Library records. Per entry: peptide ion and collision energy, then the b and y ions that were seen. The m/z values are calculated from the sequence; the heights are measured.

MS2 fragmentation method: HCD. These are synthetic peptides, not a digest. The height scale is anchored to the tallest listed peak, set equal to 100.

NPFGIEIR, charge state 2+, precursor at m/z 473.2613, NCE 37
175.119:20 <y1>
212.103:4 <b2>
288.203:44 <y2>
359.171:3 <b3>
416.240:3 <y7++>
417.246:20 <y3>
530.330:11 <y4>
587.351:100 <y5>
734.420:35 <y6>
831.472:2 <y7>

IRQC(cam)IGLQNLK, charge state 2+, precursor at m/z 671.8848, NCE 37
147.113:69 <y1>
260.197:42 <y2>
270.192:17 <b2>
364.697:14 <b6++>
374.240:36 <y3>
398.251:8 <b3>
421.239:11 <b7++>
485.269:25 <b8++>
502.298:11 <y4>
542.290:11 <b9++>
558.282:22 <b4>
598.832:3 <b10++>
671.366:58 <b5>
728.387:86 <b6>
841.471:100 <b7>
945.519:6 <y8>
969.530:81 <b8>
1073.577:3 <y9>
1083.573:94 <b9>
1196.657:17 <b10>

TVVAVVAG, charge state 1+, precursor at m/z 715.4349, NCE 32
201.123:45 <b2>
246.145:14 <y3>
300.192:62 <b3>
345.213:5 <y4>
371.229:100 <b4>
416.250:3 <y5>
470.297:18 <b5>
515.319:2 <y6>

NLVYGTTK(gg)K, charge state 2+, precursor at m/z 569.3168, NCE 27
147.113:5 <y1>
228.134:46 <b2>
327.203:45 <b3>
389.251:6 <y2>
406.219:3 <y6++>
455.753:3 <y7++>
490.298:3 <y3>
591.346:5 <y4>
648.367:38 <y5>
811.431:100 <y6>
910.499:42 <y7>